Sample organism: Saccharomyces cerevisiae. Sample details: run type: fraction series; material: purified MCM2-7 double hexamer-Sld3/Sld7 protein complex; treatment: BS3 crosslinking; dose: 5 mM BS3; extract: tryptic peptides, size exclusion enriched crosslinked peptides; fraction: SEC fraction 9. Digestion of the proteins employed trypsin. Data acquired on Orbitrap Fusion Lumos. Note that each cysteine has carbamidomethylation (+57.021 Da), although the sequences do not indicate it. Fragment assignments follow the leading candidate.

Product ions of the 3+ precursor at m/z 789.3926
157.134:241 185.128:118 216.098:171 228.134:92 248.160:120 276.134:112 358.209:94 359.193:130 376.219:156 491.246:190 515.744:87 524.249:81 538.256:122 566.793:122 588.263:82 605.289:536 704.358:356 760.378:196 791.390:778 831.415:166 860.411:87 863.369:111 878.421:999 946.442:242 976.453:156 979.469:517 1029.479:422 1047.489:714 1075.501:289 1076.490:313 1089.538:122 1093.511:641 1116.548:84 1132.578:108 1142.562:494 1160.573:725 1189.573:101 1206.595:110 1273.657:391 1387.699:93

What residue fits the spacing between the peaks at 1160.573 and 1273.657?
A residue mass of 113.084, that of leucine or isoleucine (L/I), matches the observed gap of 113.084.

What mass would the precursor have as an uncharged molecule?
That works out to 2365.156 Da: (m/z − 1.00728) × 3.

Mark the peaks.
157.134: a2
185.128: b2
216.098: int(NT)
228.134: int(LN)
248.160: y2
276.134: int(FQ)
358.209: y3-H2O
359.193: y3-NH3
376.219: y3
491.246: y4
524.249: b9^2
538.256: y10-H2O^2
588.263: y5-NH3
605.289: y5
704.358: y6
760.378: b6
791.390: y7
831.415: b7
860.411: y8-H2O
878.421: y8
946.442: b8
979.469: y9
1029.479: b9-H2O
1047.489: b9
1075.501: y10-H2O
1076.490: y10-NH3
1093.511: y10
1132.578: a10
1142.562: b10-H2O
1160.573: b10
1189.573: y11-NH3
1206.595: y11
1273.657: b11
1387.699: b12

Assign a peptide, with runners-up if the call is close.
ALFQYHADTLLNTSSVNDQTK
Estimated probability: 0.99

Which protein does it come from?
DDK kinase regulatory subunit DBF4 (DBF4, P32325), residues 342 to 362.

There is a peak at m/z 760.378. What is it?
m/z 760.378 is b6: the first 6 residues (ALFQYH), charge 1+.